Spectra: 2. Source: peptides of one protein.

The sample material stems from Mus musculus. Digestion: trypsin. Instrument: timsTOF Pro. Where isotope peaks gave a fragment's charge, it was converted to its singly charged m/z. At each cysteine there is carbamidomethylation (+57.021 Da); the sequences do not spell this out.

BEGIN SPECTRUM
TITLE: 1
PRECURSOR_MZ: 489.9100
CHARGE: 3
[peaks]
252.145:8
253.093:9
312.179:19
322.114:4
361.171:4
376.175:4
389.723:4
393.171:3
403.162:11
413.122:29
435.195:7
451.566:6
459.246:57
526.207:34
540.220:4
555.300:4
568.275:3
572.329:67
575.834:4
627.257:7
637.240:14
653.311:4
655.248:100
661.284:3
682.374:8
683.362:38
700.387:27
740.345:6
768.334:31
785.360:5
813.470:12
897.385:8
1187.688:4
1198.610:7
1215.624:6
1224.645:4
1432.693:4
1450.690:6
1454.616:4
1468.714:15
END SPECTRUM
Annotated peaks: 655.248 b5; 572.329 y4; 459.246 y3; 683.362 y5-NH3; 526.207 b4; 768.334 b6; 413.122 b3; 700.387 y5; 312.179 y2; 637.240 b5-H2O; 813.470 y6; 403.162 internal CLE; 253.093 b2; 1198.610 y9-NH3; 627.257 a5; 451.566 y10+++; 1215.624 y9; 540.220 internal HCLE; 555.300 y4-NH3
Assignment: DHCLELQLFHR
ID confidence: almost certain
Lower-ranked matches: none

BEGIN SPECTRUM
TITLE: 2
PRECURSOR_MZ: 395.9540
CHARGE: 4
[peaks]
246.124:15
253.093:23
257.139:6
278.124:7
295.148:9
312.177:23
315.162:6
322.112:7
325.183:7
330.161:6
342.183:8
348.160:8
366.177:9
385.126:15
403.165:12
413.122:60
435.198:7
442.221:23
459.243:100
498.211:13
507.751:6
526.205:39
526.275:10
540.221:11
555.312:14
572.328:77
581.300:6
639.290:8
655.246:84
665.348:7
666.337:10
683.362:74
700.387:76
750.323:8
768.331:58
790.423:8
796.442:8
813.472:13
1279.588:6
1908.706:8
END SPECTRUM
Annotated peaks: 459.243 y3; 572.328 y4; 700.387 y5; 683.362 y5-NH3; 413.122 internal DHC; 768.331 b6; 526.205 b4; 442.221 y3-NH3; 253.093 internal DH; 312.177 y2; 498.211 a4; 813.472 y6; 403.165 internal CLE; 540.221 internal HCLE; 526.275 internal QLFH; 366.177 b3; 295.148 y2-NH3; 796.442 y6-NH3; 639.290 b5; 342.183 y5-NH3++; 750.323 b6-H2O
Assignment: LDHCLELQLFHR
ID confidence: almost certain
Lower-ranked matches: none

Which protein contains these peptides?
Spectrin alpha chain, non-erythrocytic 1 (Sptan1, P16546).